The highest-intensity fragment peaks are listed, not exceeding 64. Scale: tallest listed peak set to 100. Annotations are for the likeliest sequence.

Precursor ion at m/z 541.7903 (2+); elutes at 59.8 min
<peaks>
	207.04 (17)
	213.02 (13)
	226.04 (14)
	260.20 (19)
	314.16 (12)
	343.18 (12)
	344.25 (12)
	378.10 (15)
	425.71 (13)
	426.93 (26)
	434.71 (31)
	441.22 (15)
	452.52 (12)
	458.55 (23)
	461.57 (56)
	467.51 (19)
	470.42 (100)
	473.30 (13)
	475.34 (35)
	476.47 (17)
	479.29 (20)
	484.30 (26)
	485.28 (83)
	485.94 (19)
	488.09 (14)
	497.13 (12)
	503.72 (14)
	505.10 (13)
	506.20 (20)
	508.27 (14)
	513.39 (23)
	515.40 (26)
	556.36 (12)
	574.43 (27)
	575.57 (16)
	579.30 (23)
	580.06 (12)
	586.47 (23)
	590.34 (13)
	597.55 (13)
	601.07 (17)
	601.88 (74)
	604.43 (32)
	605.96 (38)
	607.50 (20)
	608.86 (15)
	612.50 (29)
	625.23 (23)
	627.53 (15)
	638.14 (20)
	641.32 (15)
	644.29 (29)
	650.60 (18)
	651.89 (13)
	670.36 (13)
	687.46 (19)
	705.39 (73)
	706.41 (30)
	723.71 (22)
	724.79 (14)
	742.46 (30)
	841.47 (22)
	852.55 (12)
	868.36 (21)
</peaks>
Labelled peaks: 260.20: y2 +KL, 475.34: y4 +SK, 604.43: y5 +E, 705.39: y6 +T, 852.55: y7 +F, 426.93: y7++, 470.42: y8++ +S, 378.10: b3 +(+42.01)-TSF, 479.29: b4 +T, 213.02: b2-H2O, 590.34: b5-H2O, 706.41: y6 isotope
Peptide call: (+42.01)-TSFTESKKL (99%)
Chemical formula: C48H79N11O17
Monoisotopic mass: 1081.5655 Da
Cleavages seen: 6 of 8
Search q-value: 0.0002
Organism: Schizosaccharomyces pombe

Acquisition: Organism: Schizosaccharomyces pombe OY26. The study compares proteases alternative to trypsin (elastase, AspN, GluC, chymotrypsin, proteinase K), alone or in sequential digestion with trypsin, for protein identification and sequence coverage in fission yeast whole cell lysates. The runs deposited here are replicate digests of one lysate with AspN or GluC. Experimental condition: strain: oy26; material: whole cell lysate; extract: in-gel digest with AspN. Protease used: Asp-N. Note that the data were acquired on LTQ Orbitrap Elite with CID fragmentation. The fragment scans are low resolution (about ±0.5 m/z).